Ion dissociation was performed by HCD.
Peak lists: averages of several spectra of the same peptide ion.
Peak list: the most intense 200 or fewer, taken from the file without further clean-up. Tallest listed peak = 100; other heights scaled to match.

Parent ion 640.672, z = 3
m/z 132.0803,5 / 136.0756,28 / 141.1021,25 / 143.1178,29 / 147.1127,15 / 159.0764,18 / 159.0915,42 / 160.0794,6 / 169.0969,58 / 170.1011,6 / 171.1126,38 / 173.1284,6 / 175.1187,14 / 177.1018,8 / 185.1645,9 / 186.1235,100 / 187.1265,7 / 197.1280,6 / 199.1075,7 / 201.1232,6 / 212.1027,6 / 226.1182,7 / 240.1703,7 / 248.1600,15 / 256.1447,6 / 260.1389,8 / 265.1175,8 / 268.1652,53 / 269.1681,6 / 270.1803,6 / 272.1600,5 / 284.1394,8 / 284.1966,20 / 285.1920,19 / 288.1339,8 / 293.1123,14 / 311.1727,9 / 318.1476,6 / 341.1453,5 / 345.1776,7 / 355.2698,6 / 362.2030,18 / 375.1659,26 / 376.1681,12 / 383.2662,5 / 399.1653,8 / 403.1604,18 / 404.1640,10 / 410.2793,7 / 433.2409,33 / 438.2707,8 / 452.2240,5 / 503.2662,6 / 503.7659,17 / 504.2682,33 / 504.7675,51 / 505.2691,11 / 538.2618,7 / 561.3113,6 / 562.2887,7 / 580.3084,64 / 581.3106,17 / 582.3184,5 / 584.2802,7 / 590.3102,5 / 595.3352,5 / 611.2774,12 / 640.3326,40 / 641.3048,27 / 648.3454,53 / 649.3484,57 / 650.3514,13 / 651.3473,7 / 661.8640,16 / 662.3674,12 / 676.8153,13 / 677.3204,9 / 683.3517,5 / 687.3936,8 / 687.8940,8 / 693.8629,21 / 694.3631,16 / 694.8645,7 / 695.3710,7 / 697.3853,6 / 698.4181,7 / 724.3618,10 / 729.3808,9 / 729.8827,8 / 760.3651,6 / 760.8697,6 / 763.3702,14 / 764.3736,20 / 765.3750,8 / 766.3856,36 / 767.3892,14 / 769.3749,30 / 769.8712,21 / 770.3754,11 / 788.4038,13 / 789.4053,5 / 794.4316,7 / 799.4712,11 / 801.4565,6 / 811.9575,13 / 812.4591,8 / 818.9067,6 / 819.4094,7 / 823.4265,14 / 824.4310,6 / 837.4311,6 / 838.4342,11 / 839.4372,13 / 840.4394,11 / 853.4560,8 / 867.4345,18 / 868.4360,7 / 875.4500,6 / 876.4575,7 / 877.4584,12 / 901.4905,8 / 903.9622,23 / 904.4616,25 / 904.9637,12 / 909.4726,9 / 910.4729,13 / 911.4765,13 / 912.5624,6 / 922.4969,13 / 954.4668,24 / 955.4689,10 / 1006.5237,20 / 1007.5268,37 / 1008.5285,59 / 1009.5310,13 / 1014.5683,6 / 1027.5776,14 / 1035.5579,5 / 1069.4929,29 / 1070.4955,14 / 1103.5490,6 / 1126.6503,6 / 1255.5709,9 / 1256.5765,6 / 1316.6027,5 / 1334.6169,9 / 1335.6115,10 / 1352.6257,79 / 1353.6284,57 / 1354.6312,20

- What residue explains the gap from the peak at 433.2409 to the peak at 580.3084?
  gap=147.0675; residue=phenylalanine (F); residue mass=147.0684

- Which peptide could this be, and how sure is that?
  LGIVK(cm)PWNSTWFANTK
Conf.: almost certain
Close rivals: none in contention

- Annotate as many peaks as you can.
  y1 = 147.1127; y2 = 248.1600; y3 = 362.2030; y4 = 433.2409; y5 = 580.3084; y6 = 766.3856; y7 = 867.4345; y8 = 954.4668; y12^2 = 769.3749; y13^2 = 818.9067; y14^2 = 875.4500; y15^2 = 903.9622; b2 = 171.1126; b3 = 284.1966; b4 = 383.2662; y3-NH3 = 345.1776; y11-NH3 = 1334.6169; y12-H2O^2 = 760.3651; b9-H2O = 1035.5579; a2 = 143.1178; a4 = 355.2698; int(GIV) = 270.1803; int(STW) = 375.1659; int(K(cm)PWN) = 584.2802; imm. W = 159.0915; int(STW) M+1 = 376.1681; y5 M+1 = 581.3106; y5 M+2 = 582.3184; y12-H2O^2 M+1 = 760.8697; y6 M+1 = 767.3892; y12^2 M+1 = 769.8712; y12^2 M+2 = 770.3754; y13^2 M+1 = 819.4094; y7 M+1 = 868.4360; y15^2 M+1 = 904.4616; y15^2 M+2 = 904.9637; y8 M+1 = 955.4689; y11-NH3 M+1 = 1335.6115

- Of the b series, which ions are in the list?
  b2, b3 and b4.

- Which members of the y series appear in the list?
  y1, y2, y3, y4, y5, y6, y7, y8, y12, y13, y14 and y15.